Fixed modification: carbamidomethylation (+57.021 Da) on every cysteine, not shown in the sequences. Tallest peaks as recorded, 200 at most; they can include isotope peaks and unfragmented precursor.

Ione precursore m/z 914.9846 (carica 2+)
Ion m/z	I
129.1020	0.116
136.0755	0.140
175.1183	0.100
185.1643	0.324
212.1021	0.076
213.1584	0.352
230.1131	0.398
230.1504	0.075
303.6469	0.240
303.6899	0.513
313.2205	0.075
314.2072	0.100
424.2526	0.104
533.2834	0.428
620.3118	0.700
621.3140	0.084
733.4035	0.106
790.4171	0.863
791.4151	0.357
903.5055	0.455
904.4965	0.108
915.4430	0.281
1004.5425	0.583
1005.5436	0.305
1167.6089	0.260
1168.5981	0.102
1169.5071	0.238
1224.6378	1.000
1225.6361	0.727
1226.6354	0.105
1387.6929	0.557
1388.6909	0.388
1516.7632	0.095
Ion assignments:
Y immonium: 136.0755
y1: 175.1183
a2: 185.1643
internal PN: 212.1021
b2: 213.1584
internal TQ: 230.1131
b3: 314.2072
b4-H2O: 424.2526
y4: 533.2834
y5: 620.3118
y5 isotope: 621.3140
y6: 733.4035
y7: 790.4171
y7 isotope: 791.4151
y8: 903.5055
y9: 1004.5425
y9 isotope: 1005.5436
y10: 1167.6089
y11: 1224.6378
y11 isotope: 1225.6361
y11 2nd isotope: 1226.6354
y12: 1387.6929
y12 isotope: 1388.6909
Assignment: LVTQYGYTLGISPNFR 0.99
Cleavages seen: 12 of 15
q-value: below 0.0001
Protein's organism: Streptococcus mutans
Observed mass: 1827.955 Da

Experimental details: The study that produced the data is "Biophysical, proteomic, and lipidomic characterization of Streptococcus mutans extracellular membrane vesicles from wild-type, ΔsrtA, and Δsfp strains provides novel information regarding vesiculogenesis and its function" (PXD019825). This sample is of Streptococcus mutans serotype C origin. Streptococcus mutans wild type and deletion mutants of sortase A and the 4'-phosphopantetheinyl transferase Sfp were compared. These runs are the proteomes of cytoplasmic membrane preparations from each strain. The design tests how the gene deletions change the membrane proteome. Sample details: material: cytoplasmic membrane; medium: Terleckyj defined medium; genotype: wild type. The enzyme used for digestion was trypsin. What were the spectra measured on? Q Exactive HF.